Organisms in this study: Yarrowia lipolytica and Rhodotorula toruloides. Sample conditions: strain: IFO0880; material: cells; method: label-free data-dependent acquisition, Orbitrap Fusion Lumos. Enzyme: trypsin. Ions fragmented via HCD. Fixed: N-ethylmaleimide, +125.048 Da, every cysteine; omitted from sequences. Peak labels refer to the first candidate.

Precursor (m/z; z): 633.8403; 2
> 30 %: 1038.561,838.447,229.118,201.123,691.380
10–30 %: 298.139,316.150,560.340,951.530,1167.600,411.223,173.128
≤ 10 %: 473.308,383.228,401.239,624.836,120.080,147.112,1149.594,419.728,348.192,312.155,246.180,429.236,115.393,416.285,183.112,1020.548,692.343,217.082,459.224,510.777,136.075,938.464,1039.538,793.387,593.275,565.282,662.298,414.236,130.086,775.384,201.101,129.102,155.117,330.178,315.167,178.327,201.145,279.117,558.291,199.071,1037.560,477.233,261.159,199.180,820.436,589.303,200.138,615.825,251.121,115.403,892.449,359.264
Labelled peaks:
m/z 147.11: y1 +K
m/z 246.18: y2 +V
m/z 359.26: y3 +L
m/z 416.29: y4 +G
m/z 473.31: y5 +G
m/z 560.34: y6 +S
m/z 691.38: y7 +M
m/z 838.45: y8 +F
m/z 419.73: y8(2+)
m/z 951.53: y9 +I
m/z 1038.56: y10 +S
m/z 1167.60: y11 +E
m/z 229.12: b2 +VE
m/z 316.15: b3 +S
m/z 429.24: b4 +I
m/z 129.10: y1-H2O
m/z 130.09: y1-NH3
m/z 820.44: y8-H2O
m/z 1020.55: y10-H2O
m/z 510.78: y10-H2O(2+)
m/z 1149.59: y11-H2O
m/z 298.14: b3-H2O
m/z 411.22: b4-H2O
m/z 558.29: b5-H2O
m/z 201.12: a2
m/z 401.24: a4
m/z 624.84: precursor-H2O(2+)
m/z 199.07: int(ES-H2O)
m/z 217.08: int(ES)
m/z 251.12: int(FM-CO)
m/z 261.16: int(IF)
m/z 279.12: int(FM)
m/z 315.17: int(SGGL)
m/z 330.18: int(SIF-H2O)
m/z 348.19: int(SIF)
m/z 477.23: int(ESIF)
m/z 120.08: F immonium
Best candidate: VESIFMSGGLVK 99%
Molecular formula: C57H95N13O17S; Error: -2.3 ppm; Precursor neutral mass: 1265.666 Da; Order not fixed by the main ion series: none